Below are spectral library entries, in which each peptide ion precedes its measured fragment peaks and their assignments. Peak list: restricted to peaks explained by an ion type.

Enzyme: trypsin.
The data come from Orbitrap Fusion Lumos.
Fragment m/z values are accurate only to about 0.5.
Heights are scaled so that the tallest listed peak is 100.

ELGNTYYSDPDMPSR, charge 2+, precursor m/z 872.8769
<pre>
136.1; 7 = imm Y
175.2; 7 = y1
215.1; 20 = a2
225.2; 12 = b2-H2O
243.3; 4 = b2
342.3; 6 = y3-NH3
359.2; 26 = y3
360.1; 3 = y3 isotope
396.2; 3 = b4-H2O
414.3; 5 = b4
490.3; 44 = y4
491.2; 4 = y4 isotope
497.2; 17 = b5-H2O
515.3; 3 = b5
605.3; 3 = y5
660.4; 3 = b6-H2O
685.3; 3 = y6-NH3
702.4; 100 = y6
703.3; 9 = y6 isotope
817.3; 8 = y7
904.4; 25 = y8
905.4; 4 = y8 isotope
1067.4; 30 = y9
1068.5; 5 = y9 isotope
1230.5; 14 = y10
1331.6; 3 = y11
</pre>
Conf.: 99%

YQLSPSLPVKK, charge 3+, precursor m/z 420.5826
<pre>
129.2; 39 = y1-H2O
136.2; 65 = imm Y
147.1; 18 = y1
275.2; 34 = y2
292.2; 34 = b2
374.3; 8 = y3
384.7; 29 = y7++
405.3; 10 = b3
428.3; 6 = y8++
453.3; 7 = y4-H2O
471.3; 59 = y4
472.3; 9 = y4 isotope
475.2; 9 = b4-NH3
492.3; 100 = b4
584.4; 8 = y5
658.3; 6 = b6-H2O
671.5; 12 = y6
</pre>
Conf.: 99%

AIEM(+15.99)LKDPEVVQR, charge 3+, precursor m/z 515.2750
<pre>
157.2; 100 = a2 or y1-H2O
175.2; 21 = y1
185.2; 29 = b2
303.3; 15 = y2
314.3; 6 = b3
364.4; 18 = y6++
402.3; 38 = y3
403.3; 10 = y3 isotope
409.4; 5 = b7++
486.0; 14 = y8++
501.4; 35 = y4
502.4; 11 = y4 isotope
542.7; 10 = y9++
630.5; 11 = y5
631.4; 5 = y5 isotope
680.8; 45 = y11++
727.5; 50 = y6
728.4; 28 = y6 isotope
737.1; 6 = y12++
817.5; 8 = b7
842.5; 22 = y7
843.5; 13 = y7 isotope
970.6; 6 = y8
</pre>
Conf.: 99%